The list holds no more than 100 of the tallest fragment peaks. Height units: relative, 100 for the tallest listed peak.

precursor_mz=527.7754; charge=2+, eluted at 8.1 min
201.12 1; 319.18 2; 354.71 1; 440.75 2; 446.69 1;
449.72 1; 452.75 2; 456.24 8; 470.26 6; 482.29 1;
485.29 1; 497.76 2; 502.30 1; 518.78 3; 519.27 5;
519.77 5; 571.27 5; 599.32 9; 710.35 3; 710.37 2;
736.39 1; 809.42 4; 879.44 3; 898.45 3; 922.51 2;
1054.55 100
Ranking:
1. DLVRDHSGR, good
Modified residues: none; Formula: C42H71N17O15; Theoretical neutral mass: 1053.5316 Da; Precursor error: +4.4 ppm; Bond coverage: 3 of 8; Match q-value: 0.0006; Residues the ladder does not order: L2-D5, S7-R9
Fragment annotation:
m/z 319.18: y3
m/z 456.24: y4
m/z 470.26: y8^2
m/z 518.78: prec-18^2
m/z 519.27: prec-17^2
m/z 599.32: b5
m/z 710.35: y6-17
m/z 736.39: b6
m/z 809.42: y7-17
m/z 1054.55: prec

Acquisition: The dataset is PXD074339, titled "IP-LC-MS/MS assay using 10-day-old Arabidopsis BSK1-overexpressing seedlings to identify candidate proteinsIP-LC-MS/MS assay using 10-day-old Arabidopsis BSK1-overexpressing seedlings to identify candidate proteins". This one is from Arabidopsis thaliana. The sample: material: seedlings; time: 10 days; extract: anti-GFP immunoprecipitation. Proteolytic enzyme: trypsin. Run on timsTOF Pro, fragmented with CID.